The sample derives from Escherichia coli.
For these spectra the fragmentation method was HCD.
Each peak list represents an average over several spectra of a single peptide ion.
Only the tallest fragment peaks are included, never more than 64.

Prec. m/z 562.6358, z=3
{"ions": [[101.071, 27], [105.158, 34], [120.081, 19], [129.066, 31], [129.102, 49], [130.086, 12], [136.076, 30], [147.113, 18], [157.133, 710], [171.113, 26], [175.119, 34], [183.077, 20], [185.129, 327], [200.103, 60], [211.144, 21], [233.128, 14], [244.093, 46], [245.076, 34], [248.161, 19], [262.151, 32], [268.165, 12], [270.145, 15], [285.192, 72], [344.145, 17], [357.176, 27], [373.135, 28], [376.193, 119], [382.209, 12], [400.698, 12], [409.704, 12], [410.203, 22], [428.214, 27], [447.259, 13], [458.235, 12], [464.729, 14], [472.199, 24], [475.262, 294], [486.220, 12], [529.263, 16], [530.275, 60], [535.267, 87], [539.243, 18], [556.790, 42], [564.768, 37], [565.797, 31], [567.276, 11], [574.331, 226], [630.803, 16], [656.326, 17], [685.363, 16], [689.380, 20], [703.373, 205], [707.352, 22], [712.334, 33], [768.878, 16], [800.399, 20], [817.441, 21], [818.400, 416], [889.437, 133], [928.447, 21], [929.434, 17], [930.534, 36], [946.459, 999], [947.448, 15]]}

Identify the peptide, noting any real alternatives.
REAAKALGADEVVNSR
Confidence in the match: 99%
Runners-up: none found

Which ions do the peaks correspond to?
* 101.071 = int(GA-CO)
* 129.066 = int(GA)
* 157.133 = int(AL-CO)
* 171.113 = int(LG)
* 175.119 = y(1)
* 185.129 = int(AL)
* 244.093 = int(GAD)
* 245.076 = int(DE)
* 262.151 = y(2)
* 344.145 = int(DEV)
* 357.176 = int(LGAD)
* 373.135 = int(GADE)
* 376.193 = y(3)
* 400.698 = y(7)-H2O^2
* 409.704 = y(7)^2
* 458.235 = y(4)-NH3
* 464.729 = y(9)-H2O^2
* 475.262 = y(4)
* 530.275 = y(10)^2
* 556.790 = b(11)^2
* 565.797 = y(11)^2
* 574.331 = y(5)
* 685.363 = y(6)-H2O
* 703.373 = y(6)
* 818.400 = y(7)
* 889.437 = y(8)
* 928.447 = y(9)-H2O
* 929.434 = y(9)-NH3
* 946.459 = y(9)
* 947.448 = y(9) 13C

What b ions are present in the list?
b11.

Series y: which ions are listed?
y1, y2, y3, y4, y5, y6, y7, y8, y9, y10 and y11.

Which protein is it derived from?
Aldehyde reductase YahK (yahK, P75691), residues 211 to 226.

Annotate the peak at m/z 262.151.
The peak at m/z 262.151 is the ion y(2), which here means the last 2 residues (SR), charge 1+.